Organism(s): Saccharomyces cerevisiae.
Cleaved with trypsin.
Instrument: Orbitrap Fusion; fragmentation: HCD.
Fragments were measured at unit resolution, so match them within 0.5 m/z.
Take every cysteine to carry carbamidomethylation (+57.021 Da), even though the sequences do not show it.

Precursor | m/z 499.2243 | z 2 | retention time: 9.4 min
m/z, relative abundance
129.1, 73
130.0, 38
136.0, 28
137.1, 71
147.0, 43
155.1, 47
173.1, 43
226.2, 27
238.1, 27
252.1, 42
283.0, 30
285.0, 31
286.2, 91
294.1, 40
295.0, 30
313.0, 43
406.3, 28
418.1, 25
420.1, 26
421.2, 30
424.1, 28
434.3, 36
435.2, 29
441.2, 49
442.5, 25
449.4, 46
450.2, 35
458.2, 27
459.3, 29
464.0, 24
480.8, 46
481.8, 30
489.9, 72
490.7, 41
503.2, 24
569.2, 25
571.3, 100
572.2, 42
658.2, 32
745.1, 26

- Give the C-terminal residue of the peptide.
  That is lysine (K).

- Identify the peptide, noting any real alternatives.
  QGNEQM(+15.99)FK
Conf.: firm, 99%

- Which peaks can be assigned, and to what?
  147.0 y1; 294.1 y2; 441.2 y3; 569.2 y4; 285.0 y4²⁺; 129.1 y1-H2O; 424.1 y3-NH3; 283.0 b3-NH3; 489.9 precursor-H2O²⁺

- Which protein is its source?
  Transaminated amino acid decarboxylase (ARO10, Q06408), residues 365 to 372.

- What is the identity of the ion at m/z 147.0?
  Ion: y1. m/z: 147.0. Corresponds to the last residue (K), charge 1+.

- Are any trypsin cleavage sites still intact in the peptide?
  Missed cleavages: none.